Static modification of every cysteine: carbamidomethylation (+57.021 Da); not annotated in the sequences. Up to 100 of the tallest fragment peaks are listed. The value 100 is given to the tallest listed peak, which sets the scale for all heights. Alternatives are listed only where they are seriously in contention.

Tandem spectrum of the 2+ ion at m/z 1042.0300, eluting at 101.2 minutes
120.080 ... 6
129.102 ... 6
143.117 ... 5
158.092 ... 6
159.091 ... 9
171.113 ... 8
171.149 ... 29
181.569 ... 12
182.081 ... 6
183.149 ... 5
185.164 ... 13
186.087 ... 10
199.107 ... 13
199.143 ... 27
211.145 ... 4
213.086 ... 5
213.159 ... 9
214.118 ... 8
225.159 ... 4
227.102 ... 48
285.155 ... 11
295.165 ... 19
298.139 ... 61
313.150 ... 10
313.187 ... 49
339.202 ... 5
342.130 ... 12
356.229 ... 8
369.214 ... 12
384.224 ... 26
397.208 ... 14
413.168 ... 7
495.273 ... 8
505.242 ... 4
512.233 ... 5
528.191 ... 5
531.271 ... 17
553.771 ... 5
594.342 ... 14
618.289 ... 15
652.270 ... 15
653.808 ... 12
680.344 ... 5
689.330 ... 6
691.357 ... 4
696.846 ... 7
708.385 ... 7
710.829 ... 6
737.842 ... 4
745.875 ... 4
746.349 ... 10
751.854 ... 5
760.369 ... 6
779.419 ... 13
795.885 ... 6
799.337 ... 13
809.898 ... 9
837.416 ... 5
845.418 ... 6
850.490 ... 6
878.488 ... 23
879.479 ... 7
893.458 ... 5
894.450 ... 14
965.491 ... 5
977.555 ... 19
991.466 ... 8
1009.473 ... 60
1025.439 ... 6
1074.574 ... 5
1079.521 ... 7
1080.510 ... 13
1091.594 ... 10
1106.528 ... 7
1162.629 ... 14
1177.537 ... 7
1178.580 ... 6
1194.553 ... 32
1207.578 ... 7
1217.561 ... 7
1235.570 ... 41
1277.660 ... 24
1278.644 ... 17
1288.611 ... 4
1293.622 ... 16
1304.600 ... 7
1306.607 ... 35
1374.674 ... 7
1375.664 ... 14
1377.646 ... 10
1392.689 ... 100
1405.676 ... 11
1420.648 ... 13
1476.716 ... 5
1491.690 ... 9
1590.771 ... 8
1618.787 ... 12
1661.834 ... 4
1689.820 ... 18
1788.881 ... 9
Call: VVNAPIFHVNADDPEAVIY
P(correct): 0.99
Modifications: none
Monoisotopic mass: 2082.0422 Da
Precursor mass error: +1.6 ppm
Cleavages seen: 13 of 18
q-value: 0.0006
Protein match: 2-oxoglutarate dehydrogenase-like, mitochondrial (OGDHL, Q9ULD0)
Taxon: Homo sapiens
Peptide ends: one end was not made by the enzyme
Annotated peaks: 120.080 [imm F], 171.149 [a2], 182.081 [y1], 199.143 [b2], 285.155 [int(VNA)], 295.165 [y2], 298.139 [int(PEA)], 313.187 [b3], 342.130 [int(DPE)], 356.229 [a4], 384.224 [b4], 397.208 [int(PEAV)], 413.168 [int(DPEA)], 495.273 [int(PIFH)], 594.342 [int(PIFHV)], 691.357 [y6], 696.846 [b13²⁺], 708.385 [int(PIFHVN)], 809.898 [b15²⁺], 845.418 [b16²⁺], 850.490 [a8], 878.488 [b8], 977.555 [b9], 1074.574 [b10-NH3], 1091.594 [b10], 1162.629 [b11], 1277.660 [b12], 1374.674 [b13-H2O], 1375.664 [b13-NH3], 1392.689 [b13], 1618.787 [b15], 1661.834 [a16], 1689.820 [b16], 1788.881 [b17]

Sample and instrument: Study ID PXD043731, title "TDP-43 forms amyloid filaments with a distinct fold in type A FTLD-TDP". Species: Homo sapiens. Digestion: chymotrypsin. Instrument: Orbitrap Eclipse; fragmentation: HCD.